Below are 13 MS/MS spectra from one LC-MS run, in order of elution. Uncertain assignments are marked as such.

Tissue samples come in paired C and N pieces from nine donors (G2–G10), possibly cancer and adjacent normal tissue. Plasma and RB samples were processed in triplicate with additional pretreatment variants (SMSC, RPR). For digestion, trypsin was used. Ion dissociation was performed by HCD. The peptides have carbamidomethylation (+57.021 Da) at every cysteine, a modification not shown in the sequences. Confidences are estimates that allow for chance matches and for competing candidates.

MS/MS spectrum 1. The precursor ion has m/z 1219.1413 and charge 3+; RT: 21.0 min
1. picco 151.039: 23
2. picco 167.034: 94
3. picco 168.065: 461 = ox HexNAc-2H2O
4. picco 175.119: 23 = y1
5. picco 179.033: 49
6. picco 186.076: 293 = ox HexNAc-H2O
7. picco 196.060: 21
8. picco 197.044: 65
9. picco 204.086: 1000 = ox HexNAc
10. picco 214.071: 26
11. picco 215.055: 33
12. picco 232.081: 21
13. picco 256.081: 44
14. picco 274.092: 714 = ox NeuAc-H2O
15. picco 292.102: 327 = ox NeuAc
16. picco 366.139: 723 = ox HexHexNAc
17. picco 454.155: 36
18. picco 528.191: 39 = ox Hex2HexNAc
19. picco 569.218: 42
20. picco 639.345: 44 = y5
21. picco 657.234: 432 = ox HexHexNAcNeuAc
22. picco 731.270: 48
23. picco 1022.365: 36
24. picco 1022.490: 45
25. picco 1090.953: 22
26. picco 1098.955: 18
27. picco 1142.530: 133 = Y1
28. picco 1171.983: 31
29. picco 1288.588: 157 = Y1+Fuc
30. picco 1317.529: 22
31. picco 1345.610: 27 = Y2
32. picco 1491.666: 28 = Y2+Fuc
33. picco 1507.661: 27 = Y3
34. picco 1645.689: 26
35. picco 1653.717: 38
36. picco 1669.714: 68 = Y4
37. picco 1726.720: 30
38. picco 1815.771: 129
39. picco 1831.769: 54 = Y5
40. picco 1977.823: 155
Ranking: {"AN[+2715.9626]DTSYIR": "90%"}
Modifications: an N-glycan of composition HexNAc5Hex6Fuc1NeuAc2 on N2
Residues whose order the peaks leave open: A1-D3, T4-I7

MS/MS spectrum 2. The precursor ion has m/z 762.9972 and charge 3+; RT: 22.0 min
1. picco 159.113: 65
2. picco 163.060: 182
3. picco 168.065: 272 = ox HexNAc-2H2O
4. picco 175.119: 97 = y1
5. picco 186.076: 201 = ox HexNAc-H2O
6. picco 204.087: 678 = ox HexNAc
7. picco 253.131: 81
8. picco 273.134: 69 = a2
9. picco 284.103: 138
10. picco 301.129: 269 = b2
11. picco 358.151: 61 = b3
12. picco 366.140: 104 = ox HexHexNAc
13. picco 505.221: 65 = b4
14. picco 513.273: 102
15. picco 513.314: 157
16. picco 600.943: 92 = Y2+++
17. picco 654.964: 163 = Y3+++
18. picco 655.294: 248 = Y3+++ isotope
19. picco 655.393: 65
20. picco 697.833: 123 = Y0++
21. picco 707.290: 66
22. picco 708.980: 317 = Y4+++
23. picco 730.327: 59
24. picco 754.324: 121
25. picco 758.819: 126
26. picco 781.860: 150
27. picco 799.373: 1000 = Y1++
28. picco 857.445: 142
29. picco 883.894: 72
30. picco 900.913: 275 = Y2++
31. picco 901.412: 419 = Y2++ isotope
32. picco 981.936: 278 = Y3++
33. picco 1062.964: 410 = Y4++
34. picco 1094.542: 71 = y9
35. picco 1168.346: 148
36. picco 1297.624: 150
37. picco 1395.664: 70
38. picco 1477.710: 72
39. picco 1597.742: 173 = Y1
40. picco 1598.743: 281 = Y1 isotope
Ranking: {"YHGFLN[+892.3172]TSYHR": "90%"}
Modifications: an N-glycan of composition HexNAc2Hex3 on N6
Residues whose order the peaks leave open: Y1-H2, L5-H10

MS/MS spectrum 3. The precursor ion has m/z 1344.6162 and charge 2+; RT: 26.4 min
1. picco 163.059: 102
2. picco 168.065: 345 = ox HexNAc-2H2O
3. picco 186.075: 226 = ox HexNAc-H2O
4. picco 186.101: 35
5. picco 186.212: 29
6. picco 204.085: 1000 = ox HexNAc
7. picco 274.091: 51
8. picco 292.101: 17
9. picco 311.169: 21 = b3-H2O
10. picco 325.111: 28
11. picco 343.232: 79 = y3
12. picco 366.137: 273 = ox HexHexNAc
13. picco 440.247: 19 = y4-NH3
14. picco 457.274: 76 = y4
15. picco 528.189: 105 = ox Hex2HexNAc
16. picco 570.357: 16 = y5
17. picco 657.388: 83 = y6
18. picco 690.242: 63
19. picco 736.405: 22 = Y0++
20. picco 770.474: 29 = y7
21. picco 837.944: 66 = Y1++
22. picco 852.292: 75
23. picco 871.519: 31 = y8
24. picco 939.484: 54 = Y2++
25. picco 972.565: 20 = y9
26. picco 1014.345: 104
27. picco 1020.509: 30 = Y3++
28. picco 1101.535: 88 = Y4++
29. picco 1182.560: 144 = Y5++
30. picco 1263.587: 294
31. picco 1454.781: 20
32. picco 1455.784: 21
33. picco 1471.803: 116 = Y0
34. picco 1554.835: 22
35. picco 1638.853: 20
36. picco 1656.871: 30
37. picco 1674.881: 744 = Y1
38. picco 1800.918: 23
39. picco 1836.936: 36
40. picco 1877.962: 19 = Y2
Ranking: {"LSQGNTTLSINPVK with an N-glycan of about 1216 Da, composition not settled": "90%"}

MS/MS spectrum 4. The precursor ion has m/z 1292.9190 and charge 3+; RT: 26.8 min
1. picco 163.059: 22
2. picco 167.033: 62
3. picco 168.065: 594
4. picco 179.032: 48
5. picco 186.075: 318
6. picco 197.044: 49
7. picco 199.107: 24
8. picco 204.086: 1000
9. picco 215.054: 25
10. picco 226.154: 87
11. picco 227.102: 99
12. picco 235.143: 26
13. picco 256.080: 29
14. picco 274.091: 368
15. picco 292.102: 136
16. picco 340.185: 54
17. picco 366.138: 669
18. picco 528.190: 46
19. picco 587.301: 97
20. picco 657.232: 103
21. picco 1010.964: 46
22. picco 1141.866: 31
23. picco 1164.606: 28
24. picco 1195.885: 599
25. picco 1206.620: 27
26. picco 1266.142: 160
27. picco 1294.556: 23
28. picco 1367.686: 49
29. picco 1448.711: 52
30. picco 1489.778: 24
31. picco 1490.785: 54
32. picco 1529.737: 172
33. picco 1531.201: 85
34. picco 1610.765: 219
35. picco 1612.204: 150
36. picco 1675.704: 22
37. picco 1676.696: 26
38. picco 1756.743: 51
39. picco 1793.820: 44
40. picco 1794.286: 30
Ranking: no reliable match

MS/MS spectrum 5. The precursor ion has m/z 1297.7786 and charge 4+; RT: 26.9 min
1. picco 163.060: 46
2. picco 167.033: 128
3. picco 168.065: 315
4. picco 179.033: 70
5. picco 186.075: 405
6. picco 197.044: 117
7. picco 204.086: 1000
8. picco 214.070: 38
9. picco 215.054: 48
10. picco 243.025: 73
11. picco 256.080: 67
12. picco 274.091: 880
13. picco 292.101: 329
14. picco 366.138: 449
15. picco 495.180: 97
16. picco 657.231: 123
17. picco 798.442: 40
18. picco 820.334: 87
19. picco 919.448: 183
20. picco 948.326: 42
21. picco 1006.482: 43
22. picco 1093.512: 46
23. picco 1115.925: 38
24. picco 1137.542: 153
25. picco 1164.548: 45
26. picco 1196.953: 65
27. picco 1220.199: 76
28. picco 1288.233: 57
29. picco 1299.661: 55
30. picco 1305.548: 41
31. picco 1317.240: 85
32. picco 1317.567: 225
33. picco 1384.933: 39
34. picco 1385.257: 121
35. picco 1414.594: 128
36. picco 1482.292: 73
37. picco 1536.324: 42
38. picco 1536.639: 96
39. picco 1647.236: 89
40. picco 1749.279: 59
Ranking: unidentified

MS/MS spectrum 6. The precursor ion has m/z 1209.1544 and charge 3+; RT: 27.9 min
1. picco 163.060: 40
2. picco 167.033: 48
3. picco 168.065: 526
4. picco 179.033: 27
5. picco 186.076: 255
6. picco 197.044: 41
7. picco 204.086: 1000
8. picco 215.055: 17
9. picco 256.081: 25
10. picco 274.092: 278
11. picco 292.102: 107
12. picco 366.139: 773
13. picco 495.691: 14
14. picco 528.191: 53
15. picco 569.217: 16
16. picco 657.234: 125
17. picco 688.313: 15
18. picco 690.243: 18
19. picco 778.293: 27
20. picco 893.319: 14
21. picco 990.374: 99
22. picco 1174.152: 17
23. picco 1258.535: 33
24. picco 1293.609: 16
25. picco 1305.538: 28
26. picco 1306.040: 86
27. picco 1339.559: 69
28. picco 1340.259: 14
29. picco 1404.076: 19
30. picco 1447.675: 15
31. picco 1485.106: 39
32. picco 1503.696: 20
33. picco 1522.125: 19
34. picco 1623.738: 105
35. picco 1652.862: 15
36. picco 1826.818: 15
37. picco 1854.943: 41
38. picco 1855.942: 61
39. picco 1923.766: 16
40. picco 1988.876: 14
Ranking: no reliable match

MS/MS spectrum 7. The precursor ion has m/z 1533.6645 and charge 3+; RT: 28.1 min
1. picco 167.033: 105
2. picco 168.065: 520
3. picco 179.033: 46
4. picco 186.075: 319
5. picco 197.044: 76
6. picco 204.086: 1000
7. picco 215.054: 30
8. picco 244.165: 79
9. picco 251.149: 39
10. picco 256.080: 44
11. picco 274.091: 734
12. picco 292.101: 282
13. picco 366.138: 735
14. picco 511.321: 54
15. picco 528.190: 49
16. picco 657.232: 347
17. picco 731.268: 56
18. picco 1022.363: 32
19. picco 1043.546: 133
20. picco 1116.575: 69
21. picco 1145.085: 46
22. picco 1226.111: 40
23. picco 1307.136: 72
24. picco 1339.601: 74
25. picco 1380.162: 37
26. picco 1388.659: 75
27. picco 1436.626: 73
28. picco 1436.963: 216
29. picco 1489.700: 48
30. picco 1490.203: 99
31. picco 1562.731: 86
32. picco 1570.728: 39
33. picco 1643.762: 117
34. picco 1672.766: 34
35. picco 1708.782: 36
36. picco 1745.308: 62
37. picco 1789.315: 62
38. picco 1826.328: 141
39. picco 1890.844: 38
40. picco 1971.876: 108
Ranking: none found

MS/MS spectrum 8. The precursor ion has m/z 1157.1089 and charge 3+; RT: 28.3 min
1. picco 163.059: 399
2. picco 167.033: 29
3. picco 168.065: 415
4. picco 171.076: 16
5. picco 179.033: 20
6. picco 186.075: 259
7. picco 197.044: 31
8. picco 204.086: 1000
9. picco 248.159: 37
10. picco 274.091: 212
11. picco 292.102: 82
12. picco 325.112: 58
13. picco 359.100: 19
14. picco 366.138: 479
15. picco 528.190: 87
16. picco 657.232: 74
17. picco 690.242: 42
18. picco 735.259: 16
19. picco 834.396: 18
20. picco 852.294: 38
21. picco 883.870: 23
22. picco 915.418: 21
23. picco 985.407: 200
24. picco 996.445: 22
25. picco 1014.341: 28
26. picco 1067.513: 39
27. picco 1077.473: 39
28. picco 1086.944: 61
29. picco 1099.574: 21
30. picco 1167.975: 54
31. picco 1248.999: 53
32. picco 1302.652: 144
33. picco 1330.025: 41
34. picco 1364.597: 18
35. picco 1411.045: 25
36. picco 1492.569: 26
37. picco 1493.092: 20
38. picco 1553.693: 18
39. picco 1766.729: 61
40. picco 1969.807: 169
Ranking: not identified

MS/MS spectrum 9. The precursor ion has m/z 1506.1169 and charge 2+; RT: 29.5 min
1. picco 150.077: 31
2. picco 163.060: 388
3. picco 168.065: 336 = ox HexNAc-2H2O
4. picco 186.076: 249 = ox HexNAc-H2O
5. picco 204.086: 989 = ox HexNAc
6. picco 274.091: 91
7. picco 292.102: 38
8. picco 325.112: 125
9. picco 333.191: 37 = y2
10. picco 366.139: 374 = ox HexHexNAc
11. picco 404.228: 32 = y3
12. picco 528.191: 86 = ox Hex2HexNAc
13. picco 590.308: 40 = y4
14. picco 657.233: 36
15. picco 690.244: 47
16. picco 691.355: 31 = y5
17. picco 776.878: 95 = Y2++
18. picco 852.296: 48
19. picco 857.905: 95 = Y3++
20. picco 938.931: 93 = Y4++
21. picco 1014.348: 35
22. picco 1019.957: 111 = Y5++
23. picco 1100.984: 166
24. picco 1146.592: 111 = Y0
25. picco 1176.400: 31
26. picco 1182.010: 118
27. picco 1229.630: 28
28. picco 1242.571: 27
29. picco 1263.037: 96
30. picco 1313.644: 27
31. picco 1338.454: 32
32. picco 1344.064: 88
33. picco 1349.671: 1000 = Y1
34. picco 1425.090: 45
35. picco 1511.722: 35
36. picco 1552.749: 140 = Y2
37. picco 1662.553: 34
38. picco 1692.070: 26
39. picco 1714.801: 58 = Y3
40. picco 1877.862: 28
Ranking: {"VINETWAWK plus an N-glycan near 1865 Da; its composition is open": "90%"}

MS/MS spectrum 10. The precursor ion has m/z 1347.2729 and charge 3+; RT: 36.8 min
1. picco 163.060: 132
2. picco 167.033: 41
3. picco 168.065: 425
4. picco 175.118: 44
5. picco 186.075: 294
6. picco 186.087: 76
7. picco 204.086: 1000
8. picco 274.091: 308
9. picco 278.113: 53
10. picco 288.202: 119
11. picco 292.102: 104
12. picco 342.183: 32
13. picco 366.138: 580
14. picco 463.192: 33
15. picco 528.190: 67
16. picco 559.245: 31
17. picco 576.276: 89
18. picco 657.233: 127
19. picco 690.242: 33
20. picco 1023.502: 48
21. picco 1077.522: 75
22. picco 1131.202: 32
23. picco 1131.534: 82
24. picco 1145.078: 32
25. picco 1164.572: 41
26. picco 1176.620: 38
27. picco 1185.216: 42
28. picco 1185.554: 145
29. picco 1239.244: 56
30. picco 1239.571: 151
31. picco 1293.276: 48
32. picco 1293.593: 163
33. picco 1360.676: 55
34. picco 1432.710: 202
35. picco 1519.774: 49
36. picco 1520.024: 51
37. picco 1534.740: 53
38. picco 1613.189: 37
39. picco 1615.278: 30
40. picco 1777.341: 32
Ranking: none found

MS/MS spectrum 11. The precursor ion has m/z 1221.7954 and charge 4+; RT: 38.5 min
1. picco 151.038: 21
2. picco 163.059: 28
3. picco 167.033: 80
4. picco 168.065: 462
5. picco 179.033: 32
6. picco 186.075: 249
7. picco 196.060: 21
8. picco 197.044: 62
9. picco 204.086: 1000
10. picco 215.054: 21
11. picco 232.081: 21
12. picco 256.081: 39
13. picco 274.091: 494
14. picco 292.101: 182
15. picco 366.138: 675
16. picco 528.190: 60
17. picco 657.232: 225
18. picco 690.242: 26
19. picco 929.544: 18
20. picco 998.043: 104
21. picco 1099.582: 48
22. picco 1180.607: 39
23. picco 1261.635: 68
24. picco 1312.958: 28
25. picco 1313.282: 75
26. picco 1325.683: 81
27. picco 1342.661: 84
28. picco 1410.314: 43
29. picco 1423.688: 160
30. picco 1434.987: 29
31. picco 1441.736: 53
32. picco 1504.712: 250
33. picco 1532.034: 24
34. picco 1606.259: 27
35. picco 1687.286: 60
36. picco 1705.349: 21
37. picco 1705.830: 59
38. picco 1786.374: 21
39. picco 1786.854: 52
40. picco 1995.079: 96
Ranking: none found

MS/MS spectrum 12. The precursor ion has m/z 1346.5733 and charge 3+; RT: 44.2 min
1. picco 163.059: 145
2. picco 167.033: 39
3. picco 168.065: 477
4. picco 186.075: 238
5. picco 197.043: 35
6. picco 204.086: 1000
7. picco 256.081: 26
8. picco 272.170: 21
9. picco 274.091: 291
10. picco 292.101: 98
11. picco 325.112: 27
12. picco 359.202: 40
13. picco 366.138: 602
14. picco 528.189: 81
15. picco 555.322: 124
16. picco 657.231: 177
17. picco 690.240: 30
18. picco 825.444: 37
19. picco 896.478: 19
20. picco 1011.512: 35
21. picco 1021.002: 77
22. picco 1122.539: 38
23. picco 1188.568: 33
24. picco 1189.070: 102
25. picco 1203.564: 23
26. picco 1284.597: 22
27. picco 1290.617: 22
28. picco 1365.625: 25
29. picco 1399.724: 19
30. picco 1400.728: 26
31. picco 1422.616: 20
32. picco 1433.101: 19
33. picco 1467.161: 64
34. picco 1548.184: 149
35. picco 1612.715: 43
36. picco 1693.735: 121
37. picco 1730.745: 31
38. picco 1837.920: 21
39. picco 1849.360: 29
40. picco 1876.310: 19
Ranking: unassigned

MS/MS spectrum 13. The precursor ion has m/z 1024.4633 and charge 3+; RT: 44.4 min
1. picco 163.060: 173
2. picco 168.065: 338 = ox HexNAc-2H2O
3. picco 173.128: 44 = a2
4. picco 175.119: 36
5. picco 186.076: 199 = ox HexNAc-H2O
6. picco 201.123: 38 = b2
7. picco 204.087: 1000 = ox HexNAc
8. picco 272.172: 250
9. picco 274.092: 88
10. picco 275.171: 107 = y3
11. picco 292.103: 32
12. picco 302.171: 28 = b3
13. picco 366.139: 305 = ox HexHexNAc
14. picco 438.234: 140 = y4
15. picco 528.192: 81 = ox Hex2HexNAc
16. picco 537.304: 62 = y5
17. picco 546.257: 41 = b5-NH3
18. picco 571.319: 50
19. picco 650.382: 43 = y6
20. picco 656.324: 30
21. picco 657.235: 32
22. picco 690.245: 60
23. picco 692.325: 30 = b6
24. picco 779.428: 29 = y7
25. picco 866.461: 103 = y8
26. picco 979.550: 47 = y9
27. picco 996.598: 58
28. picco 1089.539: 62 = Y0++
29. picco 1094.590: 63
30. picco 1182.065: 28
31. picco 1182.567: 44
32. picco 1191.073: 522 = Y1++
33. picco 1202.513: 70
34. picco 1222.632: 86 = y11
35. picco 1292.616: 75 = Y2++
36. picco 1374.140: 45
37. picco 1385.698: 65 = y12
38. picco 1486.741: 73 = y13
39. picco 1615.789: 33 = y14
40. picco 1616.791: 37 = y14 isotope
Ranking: {"SLTFNETYQDISELVYGAK with an N-glycan of about 892 Da, composition not settled, taking the precursor as the M+1 isotope peak": "90%"}